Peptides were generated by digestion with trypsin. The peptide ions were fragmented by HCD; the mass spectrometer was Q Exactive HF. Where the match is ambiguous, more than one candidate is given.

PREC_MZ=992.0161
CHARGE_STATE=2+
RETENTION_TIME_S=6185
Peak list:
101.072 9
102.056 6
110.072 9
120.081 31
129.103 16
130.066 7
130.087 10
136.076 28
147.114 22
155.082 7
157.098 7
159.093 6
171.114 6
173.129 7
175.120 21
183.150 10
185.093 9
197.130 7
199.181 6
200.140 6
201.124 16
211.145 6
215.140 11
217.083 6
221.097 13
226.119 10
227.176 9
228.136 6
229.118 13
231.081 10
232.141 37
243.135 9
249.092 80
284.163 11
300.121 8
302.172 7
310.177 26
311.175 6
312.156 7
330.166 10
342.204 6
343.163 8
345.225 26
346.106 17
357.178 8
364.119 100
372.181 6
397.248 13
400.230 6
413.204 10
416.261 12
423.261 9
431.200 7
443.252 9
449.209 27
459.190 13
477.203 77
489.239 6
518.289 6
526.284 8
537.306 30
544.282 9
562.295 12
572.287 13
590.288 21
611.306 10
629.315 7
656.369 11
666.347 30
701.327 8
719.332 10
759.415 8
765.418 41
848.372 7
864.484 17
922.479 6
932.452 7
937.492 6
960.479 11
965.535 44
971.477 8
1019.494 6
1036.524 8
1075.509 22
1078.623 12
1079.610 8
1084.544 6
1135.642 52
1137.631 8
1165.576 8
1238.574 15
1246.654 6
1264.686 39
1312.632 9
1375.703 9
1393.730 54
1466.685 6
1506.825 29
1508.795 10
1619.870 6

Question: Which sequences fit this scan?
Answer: M(ox)TDLLEEGITVVENIYK
Assignment confidence: fairly high

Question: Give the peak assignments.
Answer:
| m/z | ion |
|---|---|
| 102.06 | immonium E |
| 129.10 | y1-H2O |
| 130.09 | y1-NH3 |
| 136.08 | immonium Y |
| 147.11 | y1 |
| 171.11 | internal GI |
| 173.13 | internal TV-CO |
| 185.09 | b2-CH4SO |
| 197.13 | internal IT-H2O |
| 199.18 | internal LL-CO |
| 200.14 | internal NI-CO |
| 201.12 | internal TV |
| 215.14 | internal IT |
| 217.08 | internal TD |
| 221.10 | a2 |
| 227.18 | internal LL |
| 228.14 | internal NI |
| 229.12 | internal DL |
| 231.08 | b2-H2O |
| 243.14 | internal LE |
| 249.09 | b2 |
| 300.12 | b3-CH4SO |
| 310.18 | y2 |
| 312.16 | internal TDL-H2O |
| 330.17 | internal TDL |
| 342.20 | internal DLL |
| 343.16 | internal VEN |
| 346.11 | b3-H2O |
| 357.18 | internal ENI |
| 364.12 | b3 |
| 372.18 | internal LEE |
| 413.20 | b4-CH4SO |
| 423.26 | y3 |
| 443.25 | internal TDLL |
| 449.21 | a4 |
| 459.19 | b4-H2O |
| 477.20 | b4 |
| 537.31 | y4 |
| 562.30 | a5 |
| 590.29 | b5 |
| 666.35 | y5 |
| 701.33 | b6-H2O |
| 719.33 | b6 |
| 765.42 | y6 |
| 848.37 | b7 |
| 864.48 | y7 |
| 965.54 | y8 |
| 1078.62 | y9 |
| 1135.64 | y10 |
| 1264.69 | y11 |
| 1393.73 | y12 |
| 1506.83 | y13 |